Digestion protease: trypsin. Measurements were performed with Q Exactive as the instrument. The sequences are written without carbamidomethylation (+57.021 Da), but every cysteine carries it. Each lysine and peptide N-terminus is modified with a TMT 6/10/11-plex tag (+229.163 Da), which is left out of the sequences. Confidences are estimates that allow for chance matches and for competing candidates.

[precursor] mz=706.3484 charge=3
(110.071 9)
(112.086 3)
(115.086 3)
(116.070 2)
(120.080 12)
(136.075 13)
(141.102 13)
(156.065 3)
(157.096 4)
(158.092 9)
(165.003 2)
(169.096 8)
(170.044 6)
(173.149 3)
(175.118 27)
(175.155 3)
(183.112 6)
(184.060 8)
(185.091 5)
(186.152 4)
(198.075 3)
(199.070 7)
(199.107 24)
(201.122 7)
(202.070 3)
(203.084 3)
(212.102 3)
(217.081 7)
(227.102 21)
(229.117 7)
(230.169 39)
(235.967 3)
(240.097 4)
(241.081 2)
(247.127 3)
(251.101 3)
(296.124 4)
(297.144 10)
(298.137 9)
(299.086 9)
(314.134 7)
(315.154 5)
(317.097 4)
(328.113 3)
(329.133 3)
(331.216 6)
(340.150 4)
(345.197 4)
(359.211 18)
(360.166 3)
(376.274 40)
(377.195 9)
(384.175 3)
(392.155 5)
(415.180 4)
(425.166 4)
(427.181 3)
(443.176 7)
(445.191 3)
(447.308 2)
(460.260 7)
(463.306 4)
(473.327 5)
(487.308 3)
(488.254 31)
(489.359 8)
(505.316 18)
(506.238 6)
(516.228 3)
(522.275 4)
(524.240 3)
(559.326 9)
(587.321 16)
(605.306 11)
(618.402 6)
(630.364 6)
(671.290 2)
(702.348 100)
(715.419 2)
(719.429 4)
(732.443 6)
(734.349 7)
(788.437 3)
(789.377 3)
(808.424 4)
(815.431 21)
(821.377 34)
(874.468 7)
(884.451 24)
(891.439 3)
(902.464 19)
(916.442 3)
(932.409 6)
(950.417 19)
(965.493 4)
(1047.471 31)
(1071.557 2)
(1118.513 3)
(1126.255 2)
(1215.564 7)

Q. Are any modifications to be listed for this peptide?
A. Modifications to report: none.

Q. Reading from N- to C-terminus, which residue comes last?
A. Arginine (R).

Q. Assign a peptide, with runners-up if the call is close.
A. EEVDLSPAPESEVEAMR 0.99

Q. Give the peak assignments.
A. y1+ +R at 175.118, y3+ +AM at 377.195, y4+ +E at 506.238, y5+ +V at 605.306, y6+ +E at 734.349, y7+ +S at 821.377, y8+ +E at 950.417, y9+ +P at 1047.471, y9++ at 524.240, y10+ +A at 1118.513, y11+ +P at 1215.564, b1+ +E at 359.211, b2+ +E at 488.254, b3+ +V at 587.321, b4+ +D at 702.348, b5+ +L at 815.431, b6+ +S at 902.464, y1-NH3+ at 158.092, y3-NH3+ at 360.166, y8-H2O+ at 932.409, b6-H2O+ at 884.451, a1+ at 331.216, a2+ at 460.260, a3+ at 559.326, a6+ at 874.468, int. PA-CO at 141.102, int. SP-CO at 157.096, int. PA at 169.096, int. LS-H2O at 183.112, int. SP at 185.091, int. ES-H2O at 199.070, int. PE-CO at 199.107, int. LS at 201.122, int. AM at 203.084, int. ES at 217.081, int. PE at 227.102, int. EV at 229.117, int. PES-H2O at 296.124, int. APE at 298.137, int. PES at 314.134, int. PESE at 443.176, int. ESEV at 445.191, int. PESEVE at 671.290, immonium R-NH3 at 112.086, tag ion at 230.169